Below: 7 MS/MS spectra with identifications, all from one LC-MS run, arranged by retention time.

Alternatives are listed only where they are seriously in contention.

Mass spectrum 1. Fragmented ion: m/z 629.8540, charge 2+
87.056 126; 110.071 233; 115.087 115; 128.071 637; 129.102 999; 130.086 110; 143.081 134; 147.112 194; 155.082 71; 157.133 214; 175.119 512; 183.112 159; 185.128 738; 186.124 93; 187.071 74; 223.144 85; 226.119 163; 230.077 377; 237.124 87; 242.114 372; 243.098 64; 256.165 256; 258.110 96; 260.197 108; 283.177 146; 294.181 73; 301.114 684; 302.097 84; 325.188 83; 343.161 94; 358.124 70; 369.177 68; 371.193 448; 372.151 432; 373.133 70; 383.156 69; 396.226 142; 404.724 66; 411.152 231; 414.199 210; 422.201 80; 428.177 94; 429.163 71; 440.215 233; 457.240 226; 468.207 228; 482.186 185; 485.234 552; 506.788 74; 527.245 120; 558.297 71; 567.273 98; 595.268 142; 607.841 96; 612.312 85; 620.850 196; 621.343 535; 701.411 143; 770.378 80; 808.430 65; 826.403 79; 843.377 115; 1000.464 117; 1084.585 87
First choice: AASTARHLYLR
Estimated confidence: good
Explained intensity: 17%; Order taken from the database: S3-R6, H7-L8, Y9-L10
Peak annotations: immonium H (110.071) | a2 (115.087) | b2 (143.081) | y1 (175.119) | b8++ (404.724) | y8-NH3++ (506.788) | b6 (558.297) | p-H2O++ (620.850) | p-NH3++ (621.343) | y5 (701.411) | b10 (1084.585)

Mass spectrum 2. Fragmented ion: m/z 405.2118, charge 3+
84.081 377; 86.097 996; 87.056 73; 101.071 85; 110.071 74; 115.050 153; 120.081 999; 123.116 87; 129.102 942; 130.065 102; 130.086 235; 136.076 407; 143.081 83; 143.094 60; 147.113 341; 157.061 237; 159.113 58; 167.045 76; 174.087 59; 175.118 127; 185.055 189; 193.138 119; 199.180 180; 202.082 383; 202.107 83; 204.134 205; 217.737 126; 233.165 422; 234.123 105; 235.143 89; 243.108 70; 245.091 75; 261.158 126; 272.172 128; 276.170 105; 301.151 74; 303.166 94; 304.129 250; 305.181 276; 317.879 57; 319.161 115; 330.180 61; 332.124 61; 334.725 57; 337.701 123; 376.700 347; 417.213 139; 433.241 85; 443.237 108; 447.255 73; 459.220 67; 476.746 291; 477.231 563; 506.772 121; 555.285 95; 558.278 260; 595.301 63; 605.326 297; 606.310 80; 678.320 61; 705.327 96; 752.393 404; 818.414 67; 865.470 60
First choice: SNFLFKGDGTK
Estimated confidence: firm
Explained intensity: 63%; Order taken from the database: S1-N2, G7-D8, G9-T10
Peak annotations: immonium K-NH3 (84.081) | immonium L/I (86.097) | immonium N (87.056) | immonium F (120.081) | y1-H2O (129.102) | y1-NH3 (130.086) | y1 (147.113) | a2 (174.087) | b2-NH3 (185.055) | b2 (202.082) | int. FL-CO (233.165) | int. FL (261.158) | int. FK (276.170) | int. KGD (301.151) | y6++ (303.166) | y3 (305.181) | b3-NH3 (332.124) | y7++ (376.700) | y8++ (433.241) | y5-H2O (459.220) | y5 (477.231) | y9++ (506.772) | y10-NH3++ (555.285) | y6 (605.326) | y7 (752.393) | y8 (865.470)

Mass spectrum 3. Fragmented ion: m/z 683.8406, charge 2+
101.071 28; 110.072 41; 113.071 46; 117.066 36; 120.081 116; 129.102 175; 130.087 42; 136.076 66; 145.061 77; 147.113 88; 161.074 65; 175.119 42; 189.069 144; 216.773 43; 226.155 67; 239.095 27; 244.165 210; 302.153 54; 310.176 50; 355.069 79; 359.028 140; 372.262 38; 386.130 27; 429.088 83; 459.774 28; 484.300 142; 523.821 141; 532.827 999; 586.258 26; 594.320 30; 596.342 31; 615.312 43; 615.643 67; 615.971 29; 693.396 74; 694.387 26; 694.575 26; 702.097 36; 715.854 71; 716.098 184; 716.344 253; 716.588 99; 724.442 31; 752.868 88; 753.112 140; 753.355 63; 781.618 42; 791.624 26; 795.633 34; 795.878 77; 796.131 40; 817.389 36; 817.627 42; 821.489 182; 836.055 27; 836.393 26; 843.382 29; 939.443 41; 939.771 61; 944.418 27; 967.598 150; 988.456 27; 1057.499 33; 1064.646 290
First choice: RQDADAWTLYK
Estimated confidence: good
Explained intensity: 10%; Order taken from the database: R1-D5, A6-W7
Peak annotations: immonium Q (101.071) | y1-H2O (129.102) | y1-NH3 (130.087) | immonium Y (136.076) | y1 (147.113) | y2 (310.176) | b5 (586.258) | b7 (843.382) | b8 (944.418) | b9 (1057.499)

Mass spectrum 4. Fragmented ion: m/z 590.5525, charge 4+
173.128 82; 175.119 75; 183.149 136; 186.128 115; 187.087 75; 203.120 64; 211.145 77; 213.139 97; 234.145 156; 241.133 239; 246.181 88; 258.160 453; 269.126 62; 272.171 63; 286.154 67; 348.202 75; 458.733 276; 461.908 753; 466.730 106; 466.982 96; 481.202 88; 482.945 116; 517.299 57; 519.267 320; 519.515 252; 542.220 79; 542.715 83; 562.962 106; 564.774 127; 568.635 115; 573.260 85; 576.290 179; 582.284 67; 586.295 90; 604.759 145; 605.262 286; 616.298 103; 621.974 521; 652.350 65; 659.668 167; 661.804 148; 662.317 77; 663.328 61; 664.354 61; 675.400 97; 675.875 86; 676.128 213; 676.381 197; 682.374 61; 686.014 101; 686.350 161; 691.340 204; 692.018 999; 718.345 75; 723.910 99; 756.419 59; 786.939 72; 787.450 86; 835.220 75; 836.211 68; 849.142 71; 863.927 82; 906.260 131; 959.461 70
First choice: WVPLHLDDVRPDSQERPGSR
Estimated confidence: good
Explained intensity: 49%; Order taken from the database: W1-V2, L6-D8, V9-R10, P11-D12, S13-S19
Peak annotations: y1 (175.119) | a2 (258.160) | b2 (286.154) | int. PLH (348.202) | y8++ (458.733) | y12+++ (461.908) | int. HLDD (481.202) | y18++++ (519.267) | y18++++ iso1 (519.515) | y10++ (564.774) | y15+++ (576.290) | p-NH3++++ (586.295) | y16+++ (621.974) | y17+++ (659.668) | int. PLHLDD (691.340) | y18+++ (692.018) | y15++ (863.927)

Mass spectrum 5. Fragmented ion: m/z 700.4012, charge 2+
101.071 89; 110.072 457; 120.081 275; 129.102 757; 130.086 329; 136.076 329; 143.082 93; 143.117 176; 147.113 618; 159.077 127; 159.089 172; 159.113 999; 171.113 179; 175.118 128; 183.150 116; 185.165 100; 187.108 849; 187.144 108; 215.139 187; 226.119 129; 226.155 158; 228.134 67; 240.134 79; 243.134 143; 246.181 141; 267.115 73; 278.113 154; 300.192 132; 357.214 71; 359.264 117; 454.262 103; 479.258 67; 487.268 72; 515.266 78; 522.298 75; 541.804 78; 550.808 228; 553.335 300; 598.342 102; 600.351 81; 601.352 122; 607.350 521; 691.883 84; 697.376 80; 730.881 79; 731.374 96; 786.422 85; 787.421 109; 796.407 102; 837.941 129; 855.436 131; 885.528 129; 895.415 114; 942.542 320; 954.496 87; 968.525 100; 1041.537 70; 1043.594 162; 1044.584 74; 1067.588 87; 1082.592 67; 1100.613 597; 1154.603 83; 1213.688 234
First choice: SVLGTGWPKDLVK
Estimated confidence: firm
Explained intensity: 64%; Order taken from the database: S1-V2, W7-D10
Peak annotations: y1-H2O (129.102) | y1-NH3 (130.086) | int. LG-CO (143.117) | y1 (147.113) | int. GT (159.077) | immonium W (159.089) | a2 (159.113) | int. LG (171.113) | b2 (187.108) | int. PK (226.155) | y2 (246.181) | b3 (300.192) | b4 (357.214) | y3 (359.264) | y9++ (522.298) | y10-H2O++ (541.804) | y10++ (550.808) | int. PKDLV (553.335) | y11-H2O++ (598.342) | y11++ (607.350) | p-NH3++ (691.883) | y7 (885.528) | y8 (942.542) | b10 (1041.537) | y9 (1043.594) | y10-H2O (1082.592) | y10 (1100.613) | y11 (1213.688)

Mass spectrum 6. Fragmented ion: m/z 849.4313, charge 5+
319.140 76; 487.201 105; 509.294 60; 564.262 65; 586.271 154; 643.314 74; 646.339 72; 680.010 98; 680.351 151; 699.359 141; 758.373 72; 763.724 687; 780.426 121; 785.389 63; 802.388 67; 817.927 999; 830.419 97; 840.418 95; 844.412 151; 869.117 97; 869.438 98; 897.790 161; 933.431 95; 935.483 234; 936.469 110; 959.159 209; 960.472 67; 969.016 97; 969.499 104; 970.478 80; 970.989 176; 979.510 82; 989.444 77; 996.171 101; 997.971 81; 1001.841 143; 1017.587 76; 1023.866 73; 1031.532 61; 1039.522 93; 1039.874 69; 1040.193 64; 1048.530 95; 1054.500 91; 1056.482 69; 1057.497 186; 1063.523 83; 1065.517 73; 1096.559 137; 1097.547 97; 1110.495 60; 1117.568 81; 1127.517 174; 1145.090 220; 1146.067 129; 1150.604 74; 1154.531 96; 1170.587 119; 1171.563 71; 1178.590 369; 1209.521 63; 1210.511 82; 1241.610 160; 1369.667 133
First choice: VEEEVINDQALQALSDSLGTRQPDPPSHVSQAEQVKEAK
Estimated confidence: good
Explained intensity: 43%; Order taken from the database: V1-E4, N7-Q9, S15-D16, S17-L18, G19-D24, P25-V29, S30-K39
Peak annotations: b4 (487.201) | b5 (586.271) | b6 (699.359) | y21+++ (763.724) | y15++ (817.927) | y23+++ (830.419) | y25+++ (897.790) | y26+++ (935.483) | y27+++ (959.159) | y28+++ (1001.841) | y29+++ (1039.522) | b9 (1056.482) | b10-NH3 (1110.495) | y10 (1117.568) | b10 (1127.517) | y21++ (1145.090)

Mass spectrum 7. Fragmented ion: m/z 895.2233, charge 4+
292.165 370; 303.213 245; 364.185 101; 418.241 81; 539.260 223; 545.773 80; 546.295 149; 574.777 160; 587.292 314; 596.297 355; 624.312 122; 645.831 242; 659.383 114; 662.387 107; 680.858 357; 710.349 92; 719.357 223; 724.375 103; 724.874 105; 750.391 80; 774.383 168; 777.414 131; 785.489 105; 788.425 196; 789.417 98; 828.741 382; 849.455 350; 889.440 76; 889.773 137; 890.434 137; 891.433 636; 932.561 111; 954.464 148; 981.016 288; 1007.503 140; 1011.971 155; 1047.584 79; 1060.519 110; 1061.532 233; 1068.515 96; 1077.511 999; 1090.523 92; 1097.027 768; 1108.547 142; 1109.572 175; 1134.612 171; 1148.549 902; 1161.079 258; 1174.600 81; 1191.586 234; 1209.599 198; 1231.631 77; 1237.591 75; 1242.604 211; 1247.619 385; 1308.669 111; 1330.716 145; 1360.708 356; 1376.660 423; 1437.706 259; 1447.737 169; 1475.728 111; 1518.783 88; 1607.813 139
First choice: GSGLGLHGAVPDIGVKGPSFNVASPESDFGVSLKGPK
Estimated confidence: good
Explained intensity: 23%; Order taken from the database: G1-A9, P11-D12, G17-N21, P25-E26, G30-K37
Peak annotations: y13++ (680.858) | y14++ (724.375) | y14++ iso1 (724.874) | b9 (750.391) | y8 (785.489) | b10 (849.455) | y9 (932.561) | b21++ (981.016) | y10 (1047.584) | y21++ (1060.519) | b12 (1061.532) | b24++ (1109.572) | y11 (1134.612) | b13 (1174.600) | b14 (1231.631) | b15 (1330.716) | y13 (1360.708) | y14 (1447.737) | y15 (1518.783)
Likely co-fragmented peptide: TVYKGLDTETTVEVAWCELQDRK, 3+, precursor 895.45. Ions: y2 (303.213) | b3 (364.185) | y3 (418.241) | y4 (546.295) | y5 (659.383) | b6 (662.387) | b7 (777.414) | y6 (788.425) | y7 (891.433) | b9 (1007.503) | y8 (1077.511) | b10 (1108.547) | y9 (1148.549) | b11 (1209.599) | y10 (1247.619) | b12 (1308.669) | y11 (1376.660) | b13 (1437.706) | y12 (1475.728) | b15 (1607.813)

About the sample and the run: Taxon: Mus musculus. Sample conditions: strain: NRAS-mutated mouse melanoma cells; material: cultured melanoma cells; medium: HAM F-12 with 10% fetal bovine serum; extract: anti-ARAF immunoprecipitation, on-bead tryptic digest. Digestion: trypsin. Tandem mass spectra were obtained on Q Exactive HF-X by means of HCD fragmentation.